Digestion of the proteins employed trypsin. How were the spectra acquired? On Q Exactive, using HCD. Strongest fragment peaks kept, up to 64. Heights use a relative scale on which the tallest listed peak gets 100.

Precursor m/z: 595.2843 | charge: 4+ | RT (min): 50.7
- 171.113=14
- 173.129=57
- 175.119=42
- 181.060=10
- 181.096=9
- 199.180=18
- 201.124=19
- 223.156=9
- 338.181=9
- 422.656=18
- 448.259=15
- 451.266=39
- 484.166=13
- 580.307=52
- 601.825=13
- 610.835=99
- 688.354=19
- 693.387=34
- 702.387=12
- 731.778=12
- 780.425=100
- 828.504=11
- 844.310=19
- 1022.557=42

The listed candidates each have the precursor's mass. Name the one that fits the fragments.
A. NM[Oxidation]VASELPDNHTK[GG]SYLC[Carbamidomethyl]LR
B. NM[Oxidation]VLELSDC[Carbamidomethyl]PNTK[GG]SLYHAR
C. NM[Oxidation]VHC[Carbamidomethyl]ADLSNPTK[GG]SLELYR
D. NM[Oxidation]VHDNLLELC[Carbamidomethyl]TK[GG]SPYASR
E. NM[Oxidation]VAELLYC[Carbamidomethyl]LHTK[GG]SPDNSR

NM[Oxidation]VHC[Carbamidomethyl]ADLSNPTK[GG]SLELYR (C).

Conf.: confident, 99%
Fragment assignments:
m/z 173.129: internal LS-CO
m/z 175.119: y1
m/z 201.124: internal LS
m/z 338.181: y2
m/z 422.656: b7++
m/z 451.266: y3
m/z 580.307: y4
m/z 601.825: y9-H2O++
m/z 610.835: y9++
m/z 693.387: y5
m/z 780.425: y6
m/z 844.310: b7
m/z 1022.557: y7